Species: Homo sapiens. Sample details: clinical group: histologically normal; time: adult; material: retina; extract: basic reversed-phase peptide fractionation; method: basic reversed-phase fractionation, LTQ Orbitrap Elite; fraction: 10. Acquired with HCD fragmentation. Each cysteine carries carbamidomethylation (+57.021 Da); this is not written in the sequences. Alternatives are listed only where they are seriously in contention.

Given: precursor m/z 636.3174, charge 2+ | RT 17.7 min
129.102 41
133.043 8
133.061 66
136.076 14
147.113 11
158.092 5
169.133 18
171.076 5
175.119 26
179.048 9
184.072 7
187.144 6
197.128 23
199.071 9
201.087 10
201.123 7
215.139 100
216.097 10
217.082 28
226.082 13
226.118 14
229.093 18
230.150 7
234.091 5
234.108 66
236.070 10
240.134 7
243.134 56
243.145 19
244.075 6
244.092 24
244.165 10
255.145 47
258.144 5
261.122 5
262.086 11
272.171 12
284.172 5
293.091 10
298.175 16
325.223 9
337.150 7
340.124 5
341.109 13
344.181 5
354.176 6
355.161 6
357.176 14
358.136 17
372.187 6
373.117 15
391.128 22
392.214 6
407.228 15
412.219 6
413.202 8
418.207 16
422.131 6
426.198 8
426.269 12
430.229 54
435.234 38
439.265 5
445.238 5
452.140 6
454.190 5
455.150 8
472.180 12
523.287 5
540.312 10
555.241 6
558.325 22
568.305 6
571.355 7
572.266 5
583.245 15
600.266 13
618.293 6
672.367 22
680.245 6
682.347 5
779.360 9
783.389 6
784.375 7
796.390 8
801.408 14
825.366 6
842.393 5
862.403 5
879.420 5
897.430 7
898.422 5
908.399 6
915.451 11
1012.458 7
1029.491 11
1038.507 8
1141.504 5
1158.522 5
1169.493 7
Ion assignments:
133.061  y1
169.133  int PV-28
197.128  int PV
201.123  int VT
215.139  a2
216.097  y2-18
217.082  y2-17
226.082  int EN-18
229.093  int NN
234.108  y2
243.134  b2
243.145  int NK
244.092  int EN
298.175  int PVT
325.223  int KPV
340.124  int ENN-18
354.176  int ENK-18
357.176  b3
358.136  int ENN
372.187  int ENK
412.219  y4-18
413.202  y4-17
426.269  int KPVT
430.229  y4
439.265  int NKPV
454.190  b4-17
472.180  int NNEN
540.312  y5-18
558.325  y5
572.266  a5
600.266  b5
672.367  y6
784.375  y7-17
801.408  y7
825.366  b7-17
842.393  b7
898.422  y8-17
915.451  y8
1029.491  y9
1141.504  y10-17
Sequence: LENNENKPVTN
Estimated confidence: firm, 99%
Modified residues: none
Elemental formula: C52H86N16O21
Theoretical neutral mass: 1270.6153 Da
Cleavages seen: 8 of 10
Neutral mass: 1270.620 Da
Residues the ladder does not order: L1-E2, P8-V9